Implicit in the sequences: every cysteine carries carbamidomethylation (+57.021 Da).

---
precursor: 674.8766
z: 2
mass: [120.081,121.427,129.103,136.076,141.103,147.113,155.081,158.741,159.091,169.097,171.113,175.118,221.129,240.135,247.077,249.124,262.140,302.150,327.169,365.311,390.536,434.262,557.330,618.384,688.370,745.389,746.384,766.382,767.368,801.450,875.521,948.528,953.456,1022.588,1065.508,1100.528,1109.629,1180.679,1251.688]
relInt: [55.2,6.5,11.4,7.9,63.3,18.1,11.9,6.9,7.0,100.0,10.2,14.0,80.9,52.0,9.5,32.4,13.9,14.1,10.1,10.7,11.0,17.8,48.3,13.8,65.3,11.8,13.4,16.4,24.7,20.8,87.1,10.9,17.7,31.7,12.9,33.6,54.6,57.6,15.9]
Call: PAASFGSILASTVK (0.99)
Modified residues: none; Molecular formula: C61H101N15O19; Theoretical neutral mass: 1347.7398 Da; Precursor mass error: -0.9 ppm; Precursor neutral mass: 1347.739 Da
Ions assigned:
120.081 immonium F
129.103 y1-H2O
141.103 a2
147.113 y1
169.097 b2
240.135 b3
327.169 b4
434.262 y4
618.384 y6
875.521 y9
1022.588 y10
1109.629 y11
1251.688 y13

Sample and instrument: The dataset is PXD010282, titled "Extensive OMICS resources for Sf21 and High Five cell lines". The study covers Spodoptera frugiperda and Trichoplusia ni. Sample conditions: strain: High Five; material: cells; extract: tryptic peptides, high pH reversed-phase prefractionated; method: MaxQuant Andromeda peak list, HCD FTMS. Proteins were subjected to digestion with trypsin. Fragment m/z values are singly charged equivalents where a charge could be assigned, and as recorded otherwise.